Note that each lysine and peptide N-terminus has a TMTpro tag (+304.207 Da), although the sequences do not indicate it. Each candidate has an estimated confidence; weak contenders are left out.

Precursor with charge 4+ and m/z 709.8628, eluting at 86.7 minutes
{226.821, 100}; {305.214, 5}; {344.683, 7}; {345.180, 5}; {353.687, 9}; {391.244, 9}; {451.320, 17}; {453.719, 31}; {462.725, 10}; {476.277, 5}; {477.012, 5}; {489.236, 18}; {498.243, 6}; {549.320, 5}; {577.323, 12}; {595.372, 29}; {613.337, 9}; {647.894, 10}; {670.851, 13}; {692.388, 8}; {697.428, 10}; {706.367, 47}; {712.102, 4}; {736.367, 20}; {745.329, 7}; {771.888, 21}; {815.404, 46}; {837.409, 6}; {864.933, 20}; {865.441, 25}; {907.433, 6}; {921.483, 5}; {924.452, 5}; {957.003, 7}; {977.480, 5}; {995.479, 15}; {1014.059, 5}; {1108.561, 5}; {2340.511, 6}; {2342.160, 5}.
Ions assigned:
- 305.214: whole tag
- 391.244: y4++
- 451.320: y1+
- 476.277: b2+
- 577.323: b3+
- 613.337: y8++
- 670.851: y9++
- 706.367: b4+
- 736.367: y10++
- 771.888: y11++
- 815.404: y12++
- 837.409: b5+
- 864.933: y13++
- 865.441: y13++ 13C
- 921.483: y14++
- 924.452: b6+
- 957.003: y15++
- 995.479: b7+
- 1108.561: b8+
Peptide: GNTEMSALVSAMDEISDSSRK (99%)
PTMs: only the fixed ones | Chemical formula: C104[13C]14H200N28[15N]4O43S2 | Monoisotopic mass: 2835.4240 Da | Mass error: -0.7 ppm | Intensity explained: 50% | Backbone bonds with an ion: 14 of 20 | From protein: MCP methyl chemotaxis protein (mcp, Q6MKA4) | Precursor neutral mass: 2835.422 Da | Order taken from the database: G1-N2, E14-D17, S18-R20

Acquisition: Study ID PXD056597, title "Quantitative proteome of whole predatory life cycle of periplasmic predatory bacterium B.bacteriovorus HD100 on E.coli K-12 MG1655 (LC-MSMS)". Organism: Bdellovibrio bacteriovorus HD100. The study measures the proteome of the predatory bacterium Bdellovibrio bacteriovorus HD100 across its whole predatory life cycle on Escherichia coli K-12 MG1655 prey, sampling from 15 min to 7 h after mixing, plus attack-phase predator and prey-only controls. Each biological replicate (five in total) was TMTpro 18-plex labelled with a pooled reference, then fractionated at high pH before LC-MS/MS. The sample: strain: HD100 and K-12 MG1655; material: cell pellet; genotype: wild type; medium: Ca/HEPES buffer. Cleaved with trypsin. Measurements were performed with Orbitrap Fusion Lumos as the instrument.